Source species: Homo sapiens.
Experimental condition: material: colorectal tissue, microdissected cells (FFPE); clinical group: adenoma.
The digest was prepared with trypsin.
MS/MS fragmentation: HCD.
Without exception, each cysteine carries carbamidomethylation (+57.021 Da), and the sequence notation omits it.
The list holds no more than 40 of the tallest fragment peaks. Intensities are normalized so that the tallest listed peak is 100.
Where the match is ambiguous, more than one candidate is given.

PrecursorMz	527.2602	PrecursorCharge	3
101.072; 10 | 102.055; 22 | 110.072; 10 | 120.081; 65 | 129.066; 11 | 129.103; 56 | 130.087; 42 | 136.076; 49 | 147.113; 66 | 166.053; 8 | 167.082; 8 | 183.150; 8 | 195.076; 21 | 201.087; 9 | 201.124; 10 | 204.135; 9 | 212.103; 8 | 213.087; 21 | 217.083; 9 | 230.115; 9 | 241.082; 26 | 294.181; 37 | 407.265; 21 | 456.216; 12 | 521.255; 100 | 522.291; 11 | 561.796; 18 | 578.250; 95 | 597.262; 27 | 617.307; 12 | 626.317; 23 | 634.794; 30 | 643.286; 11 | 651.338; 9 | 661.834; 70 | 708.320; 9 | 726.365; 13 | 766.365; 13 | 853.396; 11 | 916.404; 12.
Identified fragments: prec-H2O³⁺ = 521.255; b10-H2O²⁺ = 578.250; y11²⁺ = 661.834; y1 = 147.113; immonium F = 120.081; y1-H2O = 129.103; y1-NH3 = 130.087; y2 = 294.181; b11-H2O²⁺ = 634.794; b5-NH3 = 597.262; b2-NH3 = 241.082; y10²⁺ = 626.317; immonium E = 102.055; y3 = 407.265; y9²⁺ = 561.796; y12²⁺ = 726.365; y6 = 766.365; y10-H2O²⁺ = 617.307; b8-H2O²⁺ = 456.216; y7 = 853.396; y4 = 522.291; internal LS = 201.124; a1 = 101.072; internal EA = 201.087; y5 = 651.338; a2 = 230.115; b12-H2O²⁺ = 708.320; y3²⁺ = 204.135
Interpretation: QEAERLSDEDLFK [very high]
Elemental formula: C67H106N18O26; Calculated mass: 1578.7526 Da; Precursor mass error: +3.9 ppm; Backbone bonds with an ion: 11 of 12; Organism: Homo sapiens; Observed mass: 1578.759 Da